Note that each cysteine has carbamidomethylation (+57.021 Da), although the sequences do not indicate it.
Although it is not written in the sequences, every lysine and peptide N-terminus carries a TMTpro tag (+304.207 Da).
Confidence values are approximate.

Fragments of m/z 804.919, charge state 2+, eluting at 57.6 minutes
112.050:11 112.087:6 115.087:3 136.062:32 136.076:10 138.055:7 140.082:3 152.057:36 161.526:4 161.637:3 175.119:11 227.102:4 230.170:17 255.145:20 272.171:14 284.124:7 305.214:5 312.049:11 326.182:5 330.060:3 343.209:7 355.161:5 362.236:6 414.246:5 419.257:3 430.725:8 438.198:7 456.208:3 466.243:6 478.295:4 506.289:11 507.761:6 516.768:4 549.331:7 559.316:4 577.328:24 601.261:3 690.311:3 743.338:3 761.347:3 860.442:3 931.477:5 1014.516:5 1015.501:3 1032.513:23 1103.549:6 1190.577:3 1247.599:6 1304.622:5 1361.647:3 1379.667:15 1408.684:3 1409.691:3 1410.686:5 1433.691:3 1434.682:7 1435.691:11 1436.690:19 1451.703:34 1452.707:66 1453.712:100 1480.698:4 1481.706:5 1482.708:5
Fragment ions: y1 +R 175.119; y2 +P 272.171; y3 +A 343.209; y4 +A 414.246; y11 1103.549; y12 +S 1190.577; y13 +G 1247.599; b1 +G 362.236; b2 +G 419.257; b3 +S 506.289; b4 +A 577.328; b7 +PEG 860.442; b8 +A 931.477; y2-NH3 255.145; y3-NH3 326.182; b4-H2O 559.316; b9-H2O 1014.516; a3 478.295; a4 549.331; int(PEG) 284.124; int(APEG) 355.161; int(PEGAT) 456.208; immonium R-NH3 112.087; immonium Y 136.076; whole tag 305.214
What it could be: {"GGSAPEGATYAAPR": "99%"}
Modified residues: only the fixed ones; Molecular formula: C63[13C]7H110N18[15N]2O23; Theoretical neutral mass: 1607.8228 Da; Cleavages seen: 10 of 13; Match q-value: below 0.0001; From protein: Catenin delta-2 (CTNND2, Q9UQB3)

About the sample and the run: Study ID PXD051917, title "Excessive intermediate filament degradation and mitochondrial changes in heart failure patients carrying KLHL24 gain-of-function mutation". In terms of species, the sample is from Homo sapiens. Cardiomyocytes were lysed in SDS, reduced, alkylated, digested with trypsin, labelled with TMTpro, pooled and split into 20 high-pH fractions. FFPE heart tissue was digested label-free. Both were run on nanoLC C18 with Orbitrap Exploris 480 DDA. Digestion protease: trypsin. The spectra come from Orbitrap Exploris 480, and fragmentation was by HCD.